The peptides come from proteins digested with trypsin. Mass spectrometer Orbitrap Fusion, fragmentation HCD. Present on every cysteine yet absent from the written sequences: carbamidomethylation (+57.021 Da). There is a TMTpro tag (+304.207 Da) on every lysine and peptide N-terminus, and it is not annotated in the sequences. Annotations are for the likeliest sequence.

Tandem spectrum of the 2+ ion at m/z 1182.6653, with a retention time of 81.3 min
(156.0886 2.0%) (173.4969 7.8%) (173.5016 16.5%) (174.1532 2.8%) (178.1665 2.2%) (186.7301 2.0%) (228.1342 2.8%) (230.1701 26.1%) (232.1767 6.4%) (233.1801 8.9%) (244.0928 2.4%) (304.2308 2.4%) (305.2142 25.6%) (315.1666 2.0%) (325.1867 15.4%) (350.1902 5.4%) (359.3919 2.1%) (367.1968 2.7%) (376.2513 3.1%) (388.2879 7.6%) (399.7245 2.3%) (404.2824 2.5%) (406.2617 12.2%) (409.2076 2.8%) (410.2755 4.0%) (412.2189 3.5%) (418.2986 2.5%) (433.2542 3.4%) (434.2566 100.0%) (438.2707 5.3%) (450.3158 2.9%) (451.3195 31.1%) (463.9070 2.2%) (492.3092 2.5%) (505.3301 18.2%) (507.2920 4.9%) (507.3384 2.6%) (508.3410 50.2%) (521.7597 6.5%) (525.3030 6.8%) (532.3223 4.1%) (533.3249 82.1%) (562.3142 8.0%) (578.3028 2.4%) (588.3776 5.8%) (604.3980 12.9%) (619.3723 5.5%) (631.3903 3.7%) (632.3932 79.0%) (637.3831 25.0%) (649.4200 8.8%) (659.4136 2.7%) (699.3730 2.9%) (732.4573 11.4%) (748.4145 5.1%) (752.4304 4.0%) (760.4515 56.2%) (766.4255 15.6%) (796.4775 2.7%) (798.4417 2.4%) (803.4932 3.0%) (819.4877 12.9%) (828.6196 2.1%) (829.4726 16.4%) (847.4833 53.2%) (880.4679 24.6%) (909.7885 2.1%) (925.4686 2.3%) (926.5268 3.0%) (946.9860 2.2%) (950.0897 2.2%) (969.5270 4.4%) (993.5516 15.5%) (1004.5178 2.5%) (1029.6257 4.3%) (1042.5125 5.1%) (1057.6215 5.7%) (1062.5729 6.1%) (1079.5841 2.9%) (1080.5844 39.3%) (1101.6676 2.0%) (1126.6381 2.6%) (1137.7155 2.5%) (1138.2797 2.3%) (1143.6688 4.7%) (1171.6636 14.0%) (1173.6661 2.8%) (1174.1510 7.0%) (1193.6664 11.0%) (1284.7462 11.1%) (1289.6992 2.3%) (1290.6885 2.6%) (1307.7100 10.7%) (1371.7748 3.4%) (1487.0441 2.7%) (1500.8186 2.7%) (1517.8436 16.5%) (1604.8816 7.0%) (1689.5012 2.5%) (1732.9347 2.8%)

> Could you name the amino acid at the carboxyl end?
Lysine [K].

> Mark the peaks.
451.3195 [y1 +K]; 508.3410 [y2 +G]; 637.3831 [y3 +E]; 766.4255 [y4 +E]; 880.4679 [y5 +N]; 993.5516 [y6 +L]; 1080.5844 [y7 +S]; 1193.6664 [y8 +I]; 1307.7100 [y9 +N]; 1517.8436 [y11 +PL]; 1604.8816 [y12 +S]; 1732.9347 [y13 +Q]; 434.2566 [b1 +E]; 533.3249 [b2 +V]; 632.3932 [b3 +V]; 760.4515 [b4 +Q]; 847.4833 [b5 +S]; 1057.6215 [b7 +PL]; 1171.6636 [b8 +N]; 1284.7462 [b9 +I]; 1371.7748 [b10 +S]; 619.3723 [y3-H2O]; 748.4145 [y4-H2O]; 1062.5729 [y7-H2O]; 1289.6992 [y9-H2O]; 1290.6885 [y9-NH3]; 1500.8186 [y11-NH3]; 829.4726 [b5-H2O]; 926.5268 [b6-H2O]; 406.2617 [a1]; 505.3301 [a2]; 604.3980 [a3]; 732.4573 [a4]; 819.4877 [a5]; 1029.6257 [a7]; 1143.6688 [a8]; 1173.6661 [prec-H2O^2+]; 1174.1510 [prec-NH3^2+]; 228.1342 [int(VQ)]; 244.0928 [int(NE)]; 315.1666 [int(VQS)]; 325.1867 [int(PLN)]; 412.2189 [int(VQSP)]; 438.2707 [int(PLNI)]; 525.3030 [int(PLNIS)]; 305.2142 [whole tag]

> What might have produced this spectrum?
EVVQSPLNISLNEEGK, confident

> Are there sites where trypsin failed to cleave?
No, none.